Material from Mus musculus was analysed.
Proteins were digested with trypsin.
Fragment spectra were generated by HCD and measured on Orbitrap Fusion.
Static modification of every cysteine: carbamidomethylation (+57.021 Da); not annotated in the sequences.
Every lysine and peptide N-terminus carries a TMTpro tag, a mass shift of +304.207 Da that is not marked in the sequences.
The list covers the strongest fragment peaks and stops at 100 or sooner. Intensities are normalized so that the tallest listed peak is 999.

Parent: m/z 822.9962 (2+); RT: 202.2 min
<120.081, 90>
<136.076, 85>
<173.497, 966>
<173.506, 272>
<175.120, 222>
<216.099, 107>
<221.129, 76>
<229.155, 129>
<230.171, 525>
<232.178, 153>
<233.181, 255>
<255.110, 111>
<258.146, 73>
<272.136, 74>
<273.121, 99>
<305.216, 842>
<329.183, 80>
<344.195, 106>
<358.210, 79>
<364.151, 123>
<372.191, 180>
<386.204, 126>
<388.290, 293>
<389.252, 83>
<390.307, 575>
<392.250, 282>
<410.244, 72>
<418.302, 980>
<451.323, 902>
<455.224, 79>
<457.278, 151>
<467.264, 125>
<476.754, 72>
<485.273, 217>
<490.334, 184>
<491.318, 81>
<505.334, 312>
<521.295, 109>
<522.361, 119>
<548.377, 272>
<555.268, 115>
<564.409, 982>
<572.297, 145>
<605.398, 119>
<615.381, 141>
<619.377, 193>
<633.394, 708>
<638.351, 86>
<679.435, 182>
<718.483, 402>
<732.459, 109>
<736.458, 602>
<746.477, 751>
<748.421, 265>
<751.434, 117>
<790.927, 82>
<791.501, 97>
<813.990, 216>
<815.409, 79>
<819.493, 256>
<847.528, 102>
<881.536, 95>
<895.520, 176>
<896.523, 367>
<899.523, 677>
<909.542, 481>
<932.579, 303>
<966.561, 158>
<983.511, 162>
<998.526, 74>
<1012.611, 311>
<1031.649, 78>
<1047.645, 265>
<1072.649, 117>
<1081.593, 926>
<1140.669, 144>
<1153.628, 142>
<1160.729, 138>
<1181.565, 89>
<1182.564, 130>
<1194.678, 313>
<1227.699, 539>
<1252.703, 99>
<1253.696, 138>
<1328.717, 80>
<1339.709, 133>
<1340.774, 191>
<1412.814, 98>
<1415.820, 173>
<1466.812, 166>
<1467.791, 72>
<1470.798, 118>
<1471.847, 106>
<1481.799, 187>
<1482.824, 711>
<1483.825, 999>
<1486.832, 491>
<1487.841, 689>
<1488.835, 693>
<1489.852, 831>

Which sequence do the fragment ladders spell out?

Precursor record: m/z 822.9962 | charge 2+ | neutral mass 1643.978 Da.

The y series is read from the C-terminus and starts from water plus a proton (19.018):
y1 451.323: +432.305 = K(+304.21)
y2 564.409: +113.086 = L/I
y3 679.435: +115.026 = D
y4 736.458: +57.023 = G
y5 899.523: +163.065 = Y
y6 1012.611: +113.088 = L/I
y7 1140.669: +128.058 = Q
y8 1227.699: +87.030 = S
Whole peptide (MH+) minus the last y ion: 417.29 = L/I with the terminal +304.21

b ladder from the N-terminus, baseline proton = 1.007:
b1 418.302: +417.295 = L/I with the terminal +304.21
b2 505.334: +87.032 = S
b3 633.394: +128.060 = Q
b4 746.477: +113.083 = L/I
b5 909.542: +163.065 = Y
b6 966.561: +57.019 = G
b7 1081.593: +115.032 = D
b8 1194.678: +113.085 = L/I
From the last b ion to the whole peptide (MH+, less water): 432.30 = K(+304.21)

Peptide matched to the spectrum: ISQLYGDLK, computed mass 1643.974 Da. Note that the steps do not separate L from I.

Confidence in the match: 0.99
Peak annotations: 136.076 (immonium Y), 305.216 (tag ion), 329.183 (internal SQL), 390.307 (a1+), 418.302 (b1+), 451.323 (y1+), 505.334 (b2+), 564.409 (y2+), 605.398 (a3+), 615.381 (b3-H2O+), 633.394 (b3+), 679.435 (y3+), 718.483 (a4+), 736.458 (y4+), 746.477 (b4+), 813.990 (parent-H2O++), 899.523 (y5+), 909.542 (b5+), 966.561 (b6+), 1012.611 (y6+), 1081.593 (b7+), 1140.669 (y7+), 1194.678 (b8+), 1227.699 (y8+)